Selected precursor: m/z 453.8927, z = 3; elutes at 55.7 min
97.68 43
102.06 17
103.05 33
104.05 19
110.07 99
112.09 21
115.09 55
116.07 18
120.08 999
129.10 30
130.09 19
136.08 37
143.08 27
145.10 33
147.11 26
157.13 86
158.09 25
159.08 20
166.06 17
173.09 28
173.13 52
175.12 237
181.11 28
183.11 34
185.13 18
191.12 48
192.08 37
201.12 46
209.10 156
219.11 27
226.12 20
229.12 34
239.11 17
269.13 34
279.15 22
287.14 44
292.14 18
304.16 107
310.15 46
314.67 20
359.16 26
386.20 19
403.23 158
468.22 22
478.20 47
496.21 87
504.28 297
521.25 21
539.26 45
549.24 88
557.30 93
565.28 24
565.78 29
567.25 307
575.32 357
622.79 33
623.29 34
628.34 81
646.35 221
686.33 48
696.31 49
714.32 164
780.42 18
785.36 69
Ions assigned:
ion	m/z
y1 +R	175.12
y2 +E	304.16
y3 +V	403.23
y4 +T	504.28
y5 +A	575.32
y6 +A	646.35
b2 +AH	209.10
b3 +T	310.15
b5 +GE	496.21
b6 +A	567.25
b7 +F	714.32
b8 +A	785.36
y1-NH3	158.09
y2-NH3	287.14
y3-NH3	386.20
y5-H2O	557.30
y5-H2O++	279.15
y6-H2O	628.34
y6-H2O++	314.67
b3-H2O	292.14
b5-H2O	478.20
b6-H2O	549.24
b7-H2O	696.31
a2	181.11
a5	468.22
a6	539.26
a7	686.33
internal AA-CO	115.09
internal AA	143.08
internal AT-CO	145.10
internal TG	159.08
internal AT	173.09
internal TV-CO	173.13
internal TV-H2O	183.11
internal AF-CO	191.12
internal TV	201.12
internal AF	219.11
internal VE	229.12
internal HT	239.11
internal TGEA	359.16
imm E	102.06
imm H	110.07
imm R-NH3	112.09
imm F	120.08
Match: AHTGEAFAATVER
Match probability: 0.99
Modified residues: none; Molecular formula: C58H90N18O20; Monoisotopic mass: 1358.6579 Da; Matched intensity: 88%; Backbone bonds with an ion: 10 of 12; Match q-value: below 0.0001; Precursor neutral mass: 1358.656 Da; Residues the ladder does not order: A1-H2, G4-E5

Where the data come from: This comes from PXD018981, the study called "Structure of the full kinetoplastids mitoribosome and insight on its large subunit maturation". Species listed for the study: Leishmania tarentolae and Trypanosoma cruzi cruzi. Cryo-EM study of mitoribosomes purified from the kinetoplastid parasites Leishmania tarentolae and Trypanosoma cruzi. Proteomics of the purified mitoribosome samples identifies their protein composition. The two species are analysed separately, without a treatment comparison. The protease here was trypsin. Fragmentation was carried out by HCD, with Q Exactive as the instrument.